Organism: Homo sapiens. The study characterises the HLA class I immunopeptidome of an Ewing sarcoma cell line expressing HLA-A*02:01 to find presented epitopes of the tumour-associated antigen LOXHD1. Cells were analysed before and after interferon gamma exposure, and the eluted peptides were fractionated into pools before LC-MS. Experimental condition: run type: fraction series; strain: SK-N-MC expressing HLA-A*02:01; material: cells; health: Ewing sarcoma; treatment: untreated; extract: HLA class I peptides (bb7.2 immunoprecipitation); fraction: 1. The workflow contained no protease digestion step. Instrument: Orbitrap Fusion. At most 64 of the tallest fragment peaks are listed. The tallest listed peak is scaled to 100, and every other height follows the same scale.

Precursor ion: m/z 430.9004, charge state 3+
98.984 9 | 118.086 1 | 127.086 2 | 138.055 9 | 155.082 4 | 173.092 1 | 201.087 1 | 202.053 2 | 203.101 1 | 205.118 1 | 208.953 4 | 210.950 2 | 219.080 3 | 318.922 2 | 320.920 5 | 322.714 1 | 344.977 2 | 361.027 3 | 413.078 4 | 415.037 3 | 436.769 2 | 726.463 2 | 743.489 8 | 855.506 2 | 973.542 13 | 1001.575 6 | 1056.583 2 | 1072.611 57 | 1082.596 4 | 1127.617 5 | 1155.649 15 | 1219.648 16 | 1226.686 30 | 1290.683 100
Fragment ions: 118.086 y1; 205.118 y2; 743.489 y6; 436.769 y7(2+); 1001.575 y8; 1072.611 y9; 1219.648 y10; 219.080 b2; 726.463 y6-NH3; 855.506 y7-NH3; 1155.649 y10-CH4SO; 155.082 b2-CH4SO; 1290.683 p
Best hit: AM[+15.9949]AEEIRRLSV - 0.99
Modified residues: oxidation on M2; Molecular formula: C53H95N17O18S; Calculated monoisotopic mass: 1289.6762 Da; Precursor error: +2.5 ppm; Matched intensity: 67%; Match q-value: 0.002; Protein match: Mitofusin-2 (MFN2, O95140); Residues the ladder does not order: I6-L9